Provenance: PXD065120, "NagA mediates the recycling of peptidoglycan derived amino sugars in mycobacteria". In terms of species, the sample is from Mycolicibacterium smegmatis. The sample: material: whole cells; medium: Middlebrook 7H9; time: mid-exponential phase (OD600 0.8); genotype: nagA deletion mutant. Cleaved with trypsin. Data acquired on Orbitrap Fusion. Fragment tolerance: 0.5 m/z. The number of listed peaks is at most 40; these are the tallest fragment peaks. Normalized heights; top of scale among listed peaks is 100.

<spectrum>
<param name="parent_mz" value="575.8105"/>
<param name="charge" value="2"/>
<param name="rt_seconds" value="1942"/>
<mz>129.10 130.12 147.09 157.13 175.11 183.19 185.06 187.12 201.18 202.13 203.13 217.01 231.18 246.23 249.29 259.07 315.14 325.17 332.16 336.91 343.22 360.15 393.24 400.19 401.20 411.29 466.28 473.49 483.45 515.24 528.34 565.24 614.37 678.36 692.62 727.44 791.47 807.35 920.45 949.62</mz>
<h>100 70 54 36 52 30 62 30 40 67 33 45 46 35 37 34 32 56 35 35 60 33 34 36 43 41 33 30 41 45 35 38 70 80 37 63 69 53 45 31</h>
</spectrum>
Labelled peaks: y1-H2O+ at 129.10 | y1+ at 147.09 | b2-NH3+ at 185.06 | b2+ at 202.13 | a3+ at 231.18 | y2+ at 246.23 | b3+ at 259.07 | b4+ at 360.15 | y5+ at 565.24 | y6+ at 678.36 | y7+ at 791.47 | y9+ at 949.62
Putative peptide: SNGTIIM[Oxidation]ATVK
P(correct): 0.99
Modifications: oxidation on M7
Chemical formula: C48H87N13O17S
Theoretical neutral mass: 1149.6064 Da
Intensity explained: 35%
Bond coverage: 7 of 10
Source protein: Methionine synthase (metH, A0QZX6)
Measured neutral mass: 1149.606 Da
Residues the ladder does not order: S1-N2, M7-T9